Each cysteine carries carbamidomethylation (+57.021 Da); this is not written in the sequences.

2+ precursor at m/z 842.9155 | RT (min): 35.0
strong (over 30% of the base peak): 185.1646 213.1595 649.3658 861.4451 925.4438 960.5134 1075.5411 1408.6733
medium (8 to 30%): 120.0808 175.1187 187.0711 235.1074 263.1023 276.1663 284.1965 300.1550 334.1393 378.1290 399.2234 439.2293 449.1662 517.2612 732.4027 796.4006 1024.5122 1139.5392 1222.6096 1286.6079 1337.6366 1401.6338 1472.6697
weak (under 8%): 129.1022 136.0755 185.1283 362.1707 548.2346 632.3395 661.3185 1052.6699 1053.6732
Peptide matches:
* VLADFDVEM[Oxidation]PIYTR (near certain)
Modified residues: oxidation on M9
Elemental formula: C76H117N17O24S
Calculated mass: 1683.8178 Da
Precursor error: -0.8 ppm
Backbone bonds with an ion: 11 of 13
Source protein: Type II secretion system F domain-containing protein (Cthe_1105, A3DEF8)
Ion assignments:
- imm. F, 120.0808
- imm. Y, 136.0755
- y1, 175.1187
- int LA, 185.1283
- a2, 185.1646
- int AD, 187.0711
- b2, 213.1595
- int DF-CO, 235.1074
- int DF, 263.1023
- y2, 276.1663
- b3, 284.1965
- int LAD, 300.1550
- int ADF, 334.1393
- int FDV, 362.1707
- int DFD, 378.1290
- b4, 399.2234
- y3, 439.2293
- int ADFD, 449.1662
- y5-NH3, 632.3395
- y5, 649.3658
- b6, 661.3185
- y6-CH4SO, 732.4027
- y6, 796.4006
- y7-CH4SO, 861.4451
- y7, 925.4438
- y8-CH4SO, 960.5134
- y8, 1024.5122
- y9-CH4SO, 1075.5411
- y9, 1139.5392
- y10-CH4SO, 1222.6096
- y10, 1286.6079
- y11-CH4SO, 1337.6366
- y11, 1401.6338
- y12-CH4SO, 1408.6733
- y12, 1472.6697

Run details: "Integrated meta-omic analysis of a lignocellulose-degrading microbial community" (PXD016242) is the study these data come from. The sample: organism: SEM1b microbial consortium (Ruminiclostridium thermocellum, Coprothermobacter proteolyticus, Methanothermobacter thermautotrophicus and others); material: cells from culture; medium: spruce cellulose medium; time: 13 h. The proteins underwent trypsin digestion. MS2 spectra: HCD, acquired on Q Exactive.